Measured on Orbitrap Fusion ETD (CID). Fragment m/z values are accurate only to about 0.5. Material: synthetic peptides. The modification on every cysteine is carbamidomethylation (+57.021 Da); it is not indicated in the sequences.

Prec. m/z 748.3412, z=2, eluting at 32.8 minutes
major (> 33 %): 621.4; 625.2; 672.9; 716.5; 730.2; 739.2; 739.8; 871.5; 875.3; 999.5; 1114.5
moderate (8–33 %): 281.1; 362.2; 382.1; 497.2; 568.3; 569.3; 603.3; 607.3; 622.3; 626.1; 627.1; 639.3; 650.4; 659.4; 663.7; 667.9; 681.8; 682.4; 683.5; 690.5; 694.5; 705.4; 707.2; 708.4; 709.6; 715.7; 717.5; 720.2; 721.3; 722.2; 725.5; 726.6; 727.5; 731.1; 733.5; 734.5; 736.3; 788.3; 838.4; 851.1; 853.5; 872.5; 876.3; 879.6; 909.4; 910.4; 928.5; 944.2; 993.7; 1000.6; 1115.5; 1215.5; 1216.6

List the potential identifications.
LHLGTVSYGADTM(+15.99)D (99%)

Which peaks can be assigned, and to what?
* 281.1 = y2
* 382.1 = y3
* 497.2 = y4
* 568.3 = y5
* 603.3 = b6-18
* 621.4 = b6
* 622.3 = b6 13C
* 625.2 = y6
* 626.1 = y6 13C
* 690.5 = b7-18
* 708.4 = b7
* 709.6 = b7 13C
* 739.2 = precursor-18^2
* 788.3 = y7
* 853.5 = b8-18
* 871.5 = b8
* 872.5 = b8 13C
* 875.3 = y8
* 876.3 = y8 13C
* 928.5 = b9
* 999.5 = b10
* 1000.6 = b10 13C
* 1114.5 = b11
* 1115.5 = b11 13C
* 1215.5 = b12
* 1216.6 = b12 13C

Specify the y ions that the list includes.
y2, y3, y4, y5, y6, y7 and y8.

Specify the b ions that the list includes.
b6, b7, b8, b9, b10, b11 and b12.

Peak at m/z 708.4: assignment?
Peak at m/z 708.4, assigned b7: the first 7 residues (LHLGTVS), charge 1+.